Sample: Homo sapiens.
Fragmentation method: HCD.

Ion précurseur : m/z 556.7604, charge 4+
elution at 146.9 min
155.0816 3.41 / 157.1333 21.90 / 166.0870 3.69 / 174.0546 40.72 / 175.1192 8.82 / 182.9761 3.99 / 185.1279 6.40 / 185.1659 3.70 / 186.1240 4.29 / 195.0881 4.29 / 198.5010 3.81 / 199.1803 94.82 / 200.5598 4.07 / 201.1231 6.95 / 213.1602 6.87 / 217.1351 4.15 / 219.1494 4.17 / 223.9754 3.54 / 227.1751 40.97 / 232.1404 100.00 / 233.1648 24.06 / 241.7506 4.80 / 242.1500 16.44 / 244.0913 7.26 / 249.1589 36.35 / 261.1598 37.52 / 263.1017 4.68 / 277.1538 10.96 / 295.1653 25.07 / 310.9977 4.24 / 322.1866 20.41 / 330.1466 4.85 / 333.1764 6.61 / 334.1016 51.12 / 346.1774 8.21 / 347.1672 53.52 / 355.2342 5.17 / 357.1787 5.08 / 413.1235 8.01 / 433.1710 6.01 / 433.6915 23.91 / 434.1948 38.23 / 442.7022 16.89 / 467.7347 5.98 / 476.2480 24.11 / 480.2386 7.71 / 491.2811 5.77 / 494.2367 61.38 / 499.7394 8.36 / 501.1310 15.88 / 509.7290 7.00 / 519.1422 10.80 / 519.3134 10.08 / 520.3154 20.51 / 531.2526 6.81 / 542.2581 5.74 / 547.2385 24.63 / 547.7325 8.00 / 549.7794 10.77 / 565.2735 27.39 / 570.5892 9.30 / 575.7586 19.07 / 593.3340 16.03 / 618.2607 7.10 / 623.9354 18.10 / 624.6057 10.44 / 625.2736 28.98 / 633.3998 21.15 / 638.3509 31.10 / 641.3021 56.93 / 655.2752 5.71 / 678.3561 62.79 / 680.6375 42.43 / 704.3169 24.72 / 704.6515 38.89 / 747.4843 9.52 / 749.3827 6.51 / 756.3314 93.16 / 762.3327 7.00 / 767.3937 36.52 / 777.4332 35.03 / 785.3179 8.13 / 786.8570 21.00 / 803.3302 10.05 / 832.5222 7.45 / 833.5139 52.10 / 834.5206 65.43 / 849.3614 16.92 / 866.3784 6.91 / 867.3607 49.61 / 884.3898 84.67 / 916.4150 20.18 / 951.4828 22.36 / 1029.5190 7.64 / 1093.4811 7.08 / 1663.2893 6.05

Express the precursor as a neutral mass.
2223.012 Da; that is (m/z − 1.00728) times 4.

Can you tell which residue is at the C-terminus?
It is arginine (R).

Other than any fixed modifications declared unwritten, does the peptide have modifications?
Modified: yes (carbamidomethylation on C5).

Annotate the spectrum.
175.1192 → y1
232.1404 → y2
347.1672 → y3
494.2367 → y4
625.2736 → y5
762.3327 → y6
849.3614 → y7
1093.4811 → y9
575.7586 → y10^2
786.8570 → y14^2
570.5892 → y15^3
623.9354 → y16^3
680.6375 → y18^3
704.3169 → y19^3
185.1279 → b2
242.1500 → b3
355.2342 → b4
157.1333 → a2
413.1235 → internal-C[+57.0215]HD
704.6515 → y19^3 isotope

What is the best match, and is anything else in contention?
IAGLC[+57.0215]HDLGHGPFSHMFDGR - 0.99

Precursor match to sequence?
From the calculated m/z, 556.7598, an error of +1.0 ppm follows.